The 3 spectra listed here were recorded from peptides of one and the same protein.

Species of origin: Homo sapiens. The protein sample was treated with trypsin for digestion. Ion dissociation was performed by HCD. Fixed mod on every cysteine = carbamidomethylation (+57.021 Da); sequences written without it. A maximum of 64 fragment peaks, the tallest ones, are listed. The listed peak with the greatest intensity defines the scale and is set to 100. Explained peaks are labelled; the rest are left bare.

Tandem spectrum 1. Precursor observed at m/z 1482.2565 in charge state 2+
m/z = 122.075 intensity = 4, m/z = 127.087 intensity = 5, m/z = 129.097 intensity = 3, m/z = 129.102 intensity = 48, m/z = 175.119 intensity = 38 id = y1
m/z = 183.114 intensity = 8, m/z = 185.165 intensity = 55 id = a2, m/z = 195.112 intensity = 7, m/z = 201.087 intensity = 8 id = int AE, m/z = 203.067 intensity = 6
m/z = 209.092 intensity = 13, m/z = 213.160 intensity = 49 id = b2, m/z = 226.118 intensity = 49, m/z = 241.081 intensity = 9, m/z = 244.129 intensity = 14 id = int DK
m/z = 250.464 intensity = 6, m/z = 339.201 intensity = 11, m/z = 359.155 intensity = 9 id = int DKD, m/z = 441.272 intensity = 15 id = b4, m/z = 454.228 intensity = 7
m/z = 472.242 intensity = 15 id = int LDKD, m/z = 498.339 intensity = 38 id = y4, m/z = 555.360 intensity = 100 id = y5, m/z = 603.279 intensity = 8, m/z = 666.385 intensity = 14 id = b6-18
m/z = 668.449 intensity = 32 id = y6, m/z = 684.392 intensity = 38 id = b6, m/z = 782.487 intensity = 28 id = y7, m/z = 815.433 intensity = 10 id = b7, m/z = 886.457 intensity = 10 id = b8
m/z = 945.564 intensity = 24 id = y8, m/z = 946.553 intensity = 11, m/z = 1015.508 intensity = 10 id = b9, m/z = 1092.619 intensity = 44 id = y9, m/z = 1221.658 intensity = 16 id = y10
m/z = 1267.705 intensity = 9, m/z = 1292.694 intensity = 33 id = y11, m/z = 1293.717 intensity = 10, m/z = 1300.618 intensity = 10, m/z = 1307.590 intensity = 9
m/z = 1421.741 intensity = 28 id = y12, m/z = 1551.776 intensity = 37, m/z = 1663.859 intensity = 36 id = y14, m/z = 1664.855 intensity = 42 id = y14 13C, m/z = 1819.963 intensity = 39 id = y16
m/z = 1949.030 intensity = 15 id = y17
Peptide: LVLDKDMAEEGVLEEAEFYNIGPLIR
Match probability: 99%
Alternatives: n/a

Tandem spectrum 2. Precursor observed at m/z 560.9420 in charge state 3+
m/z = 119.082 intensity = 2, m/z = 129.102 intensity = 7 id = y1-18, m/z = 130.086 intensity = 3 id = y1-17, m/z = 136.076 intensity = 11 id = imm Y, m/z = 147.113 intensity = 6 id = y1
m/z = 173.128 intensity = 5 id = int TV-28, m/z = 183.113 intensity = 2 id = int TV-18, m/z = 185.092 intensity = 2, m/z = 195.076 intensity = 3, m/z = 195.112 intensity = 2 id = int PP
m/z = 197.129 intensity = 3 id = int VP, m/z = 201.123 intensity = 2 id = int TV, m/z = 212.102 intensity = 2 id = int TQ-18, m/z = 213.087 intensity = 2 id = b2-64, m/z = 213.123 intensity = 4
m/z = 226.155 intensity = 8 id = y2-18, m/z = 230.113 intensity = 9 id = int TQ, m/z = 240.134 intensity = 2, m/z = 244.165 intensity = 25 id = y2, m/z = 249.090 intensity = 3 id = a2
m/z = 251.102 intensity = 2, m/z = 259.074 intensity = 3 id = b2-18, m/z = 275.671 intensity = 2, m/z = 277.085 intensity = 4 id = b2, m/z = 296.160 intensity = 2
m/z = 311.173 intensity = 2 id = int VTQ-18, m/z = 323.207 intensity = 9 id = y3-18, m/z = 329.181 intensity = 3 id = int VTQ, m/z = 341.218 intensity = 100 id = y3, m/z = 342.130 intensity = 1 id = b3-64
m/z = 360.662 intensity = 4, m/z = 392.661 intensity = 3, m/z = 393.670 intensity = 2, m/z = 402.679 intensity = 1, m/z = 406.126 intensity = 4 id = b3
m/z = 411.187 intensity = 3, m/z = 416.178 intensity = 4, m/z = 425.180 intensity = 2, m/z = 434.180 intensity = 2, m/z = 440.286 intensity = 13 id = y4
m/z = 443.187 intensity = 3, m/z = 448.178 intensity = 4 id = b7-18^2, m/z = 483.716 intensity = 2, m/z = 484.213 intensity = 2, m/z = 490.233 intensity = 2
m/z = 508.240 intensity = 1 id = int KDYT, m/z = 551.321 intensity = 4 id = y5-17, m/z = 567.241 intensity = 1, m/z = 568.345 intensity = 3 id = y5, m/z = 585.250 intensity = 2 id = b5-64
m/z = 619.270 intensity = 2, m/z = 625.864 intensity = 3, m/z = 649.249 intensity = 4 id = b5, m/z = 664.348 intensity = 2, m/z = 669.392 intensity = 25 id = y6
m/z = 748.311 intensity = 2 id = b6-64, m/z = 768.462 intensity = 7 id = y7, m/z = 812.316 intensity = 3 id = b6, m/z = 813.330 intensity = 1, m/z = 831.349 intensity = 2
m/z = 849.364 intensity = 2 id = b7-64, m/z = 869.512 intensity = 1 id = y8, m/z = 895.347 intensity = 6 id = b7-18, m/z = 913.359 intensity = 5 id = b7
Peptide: M[Oxidation]EEKDYTVTQVPPK
Match probability: 99%
Alternatives: n/a

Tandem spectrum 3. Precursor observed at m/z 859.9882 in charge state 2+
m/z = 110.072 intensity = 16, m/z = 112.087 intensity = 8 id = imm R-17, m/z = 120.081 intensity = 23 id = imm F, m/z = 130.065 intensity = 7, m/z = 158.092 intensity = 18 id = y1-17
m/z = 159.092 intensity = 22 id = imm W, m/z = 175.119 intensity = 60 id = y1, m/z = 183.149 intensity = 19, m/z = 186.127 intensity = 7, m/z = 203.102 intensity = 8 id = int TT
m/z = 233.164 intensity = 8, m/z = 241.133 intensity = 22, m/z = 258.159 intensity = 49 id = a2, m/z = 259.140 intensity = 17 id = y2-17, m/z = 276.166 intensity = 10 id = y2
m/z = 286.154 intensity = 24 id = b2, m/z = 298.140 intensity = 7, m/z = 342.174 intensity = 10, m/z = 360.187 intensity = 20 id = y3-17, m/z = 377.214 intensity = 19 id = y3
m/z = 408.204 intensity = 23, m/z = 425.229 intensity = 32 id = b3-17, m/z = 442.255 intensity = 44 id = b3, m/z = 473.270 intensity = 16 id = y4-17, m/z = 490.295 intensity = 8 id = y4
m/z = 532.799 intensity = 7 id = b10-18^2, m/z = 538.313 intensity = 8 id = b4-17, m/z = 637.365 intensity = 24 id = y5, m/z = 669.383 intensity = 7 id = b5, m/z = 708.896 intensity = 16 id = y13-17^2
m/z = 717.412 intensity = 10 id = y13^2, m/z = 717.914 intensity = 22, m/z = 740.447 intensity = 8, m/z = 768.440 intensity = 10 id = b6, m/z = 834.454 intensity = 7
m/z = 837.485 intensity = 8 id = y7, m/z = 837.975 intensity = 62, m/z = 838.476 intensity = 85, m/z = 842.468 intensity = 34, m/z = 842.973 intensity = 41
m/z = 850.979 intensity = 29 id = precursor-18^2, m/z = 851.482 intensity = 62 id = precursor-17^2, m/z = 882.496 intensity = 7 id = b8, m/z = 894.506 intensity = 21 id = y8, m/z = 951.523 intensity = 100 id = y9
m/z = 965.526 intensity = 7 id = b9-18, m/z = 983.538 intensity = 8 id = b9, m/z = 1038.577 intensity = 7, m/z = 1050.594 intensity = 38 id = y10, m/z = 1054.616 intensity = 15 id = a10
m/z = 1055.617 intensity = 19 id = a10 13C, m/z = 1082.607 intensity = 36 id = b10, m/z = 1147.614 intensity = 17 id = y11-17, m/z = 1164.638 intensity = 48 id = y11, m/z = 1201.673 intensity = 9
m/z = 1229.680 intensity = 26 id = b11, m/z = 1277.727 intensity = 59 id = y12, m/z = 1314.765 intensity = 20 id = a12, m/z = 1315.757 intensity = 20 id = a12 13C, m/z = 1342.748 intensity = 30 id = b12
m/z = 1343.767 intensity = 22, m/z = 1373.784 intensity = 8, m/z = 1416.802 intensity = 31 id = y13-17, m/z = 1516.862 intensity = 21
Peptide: WVRLNVGGTVFLTTR
Match probability: 99%
Alternatives: n/a

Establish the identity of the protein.
BTB/POZ domain-containing protein KCTD17 (KCTD17, Q8N5Z5).

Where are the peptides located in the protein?
WVRLNVGGTVFLTTR (25-39), LVLDKDMAEEGVLEEAEFYNIGPLIR (90-115), MEEKDYTVTQVPPK (121-134).

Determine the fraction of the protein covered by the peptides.
Residue count: 55 covered of 314 total (18%).